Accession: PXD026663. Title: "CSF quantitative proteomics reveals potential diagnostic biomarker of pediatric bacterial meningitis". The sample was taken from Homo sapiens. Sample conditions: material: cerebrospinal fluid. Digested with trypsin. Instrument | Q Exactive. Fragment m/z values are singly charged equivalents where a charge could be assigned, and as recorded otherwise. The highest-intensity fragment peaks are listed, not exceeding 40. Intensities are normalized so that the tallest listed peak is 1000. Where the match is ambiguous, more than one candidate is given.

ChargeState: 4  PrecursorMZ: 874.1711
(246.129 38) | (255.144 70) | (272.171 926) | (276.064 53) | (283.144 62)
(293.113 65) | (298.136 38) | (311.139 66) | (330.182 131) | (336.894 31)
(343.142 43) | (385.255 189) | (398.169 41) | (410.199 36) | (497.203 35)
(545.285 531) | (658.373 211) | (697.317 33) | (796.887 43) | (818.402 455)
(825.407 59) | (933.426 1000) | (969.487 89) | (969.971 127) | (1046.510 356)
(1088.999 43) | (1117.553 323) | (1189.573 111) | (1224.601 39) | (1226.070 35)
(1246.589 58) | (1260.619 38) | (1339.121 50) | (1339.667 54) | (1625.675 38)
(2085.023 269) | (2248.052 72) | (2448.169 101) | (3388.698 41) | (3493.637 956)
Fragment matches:
* 255.14 = y2-NH3
* 272.17 = y2
* 276.06 = int. DC(cam)
* 283.14 = int. FY-CO
* 293.11 = int. YE
* 311.14 = int. FY
* 330.18 = b3-H2O
* 385.26 = y3
* 398.17 = int. SFY
* 497.20 = int. FYAD
* 545.29 = y4
* 658.37 = y5
* 697.32 = b6
* 818.40 = y6
* 825.41 = b7
* 933.43 = y7
* 969.49 = b17++
* 1046.51 = y8
* 1117.55 = y9
* 1224.60 = b21++
* 1246.59 = y10
* 2085.02 = b18
* 2248.05 = b19
* 2448.17 = b21
Proposed peptide: LSFYADKPETTKEQLGEFYEALDC(cam)LC(cam)IPR
P(correct): 90%
Elemental formula: C156H237N37O50S2
Monoisotopic mass: 3492.6581 Da
Precursor error: -0.8 ppm
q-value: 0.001
Protein match: Alpha-1-acid glycoprotein 2 (ORM2, P19652)
Protein positions: 142-170
Neutral mass: 3492.655 Da
Termini: one end was not made by the enzyme
Order not fixed by the main ion series: L1-D6, P8-E17, P28-R29